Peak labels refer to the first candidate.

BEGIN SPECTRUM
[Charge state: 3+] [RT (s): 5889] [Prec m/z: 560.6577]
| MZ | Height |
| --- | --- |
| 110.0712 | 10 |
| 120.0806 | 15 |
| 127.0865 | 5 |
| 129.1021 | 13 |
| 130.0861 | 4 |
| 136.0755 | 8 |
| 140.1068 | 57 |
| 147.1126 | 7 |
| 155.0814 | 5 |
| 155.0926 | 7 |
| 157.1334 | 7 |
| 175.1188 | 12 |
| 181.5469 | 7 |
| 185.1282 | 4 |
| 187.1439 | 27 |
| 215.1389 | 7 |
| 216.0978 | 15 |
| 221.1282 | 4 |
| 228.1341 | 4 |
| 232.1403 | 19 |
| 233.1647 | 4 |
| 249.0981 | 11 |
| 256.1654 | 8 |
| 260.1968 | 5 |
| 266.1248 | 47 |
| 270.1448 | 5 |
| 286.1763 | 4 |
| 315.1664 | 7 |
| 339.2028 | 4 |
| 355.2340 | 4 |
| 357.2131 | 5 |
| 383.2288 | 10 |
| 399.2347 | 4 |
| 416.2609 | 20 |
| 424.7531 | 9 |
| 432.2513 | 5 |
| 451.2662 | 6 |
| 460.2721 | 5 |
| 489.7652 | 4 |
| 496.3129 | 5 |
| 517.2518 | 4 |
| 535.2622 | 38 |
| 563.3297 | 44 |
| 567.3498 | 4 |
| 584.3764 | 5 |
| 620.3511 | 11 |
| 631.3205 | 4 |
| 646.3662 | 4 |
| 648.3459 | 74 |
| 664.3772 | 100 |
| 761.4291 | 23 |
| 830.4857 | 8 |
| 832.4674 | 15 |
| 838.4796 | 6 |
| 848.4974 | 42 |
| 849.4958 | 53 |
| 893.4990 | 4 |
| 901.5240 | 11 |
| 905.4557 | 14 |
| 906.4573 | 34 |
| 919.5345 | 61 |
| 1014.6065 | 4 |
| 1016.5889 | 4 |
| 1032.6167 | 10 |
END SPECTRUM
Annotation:
175.1188: y1
232.1403: y2
416.2609: y3
563.3297: y4
664.3772: y5
848.4974: y6
424.7531: y6^2+
919.5345: y7
460.2721: y7^2+
1032.6167: y8
266.1248: b2
535.2622: b5
648.3459: b6
761.4291: b7
832.4674: b8
1016.5889: b9
399.2347: y3-NH3
646.3662: y5-H2O
830.4857: y6-H2O
901.5240: y7-H2O
451.2662: y7-H2O^2+
1014.6065: y8-H2O
249.0981: b2-NH3
517.2518: b5-H2O
631.3205: b6-NH3
620.3511: a6
157.1334: AI-CO internal
185.1282: AI internal
256.1654: AK[Propionyl] internal
270.1448: PTA internal
286.1763: K[Propionyl]T internal
339.2028: AK[Propionyl]T-H2O internal
357.2131: AK[Propionyl]T internal
383.2288: PTAI internal
496.3129: PTAII internal
567.3498: PTAIIA internal
110.0712: immonium H
120.0806: immonium F
Best hit: HQPTAIIAK[Propionyl]TFK[Propionyl]GR
Probability correct: 0.90
Other candidates: -
PTMs: propionylation on K9 and propionylation on K12
Elemental formula: C77H126N22O20
Calculated mass: 1678.9519 Da
Bond coverage: 10 of 13

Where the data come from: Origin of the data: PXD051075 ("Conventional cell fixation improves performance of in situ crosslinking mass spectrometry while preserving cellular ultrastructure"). The study covers Escherichia coli and Homo sapiens. Experimental condition: strain: A549; material: cells; treatment: 4% formaldehyde fixation; dose: 1 mM labeling reagent; time: 30 min labeling; medium: Ham's F-12K with 10% FBS. Proteins were subjected to digestion with trypsin. Acquired on Orbitrap Eclipse with HCD.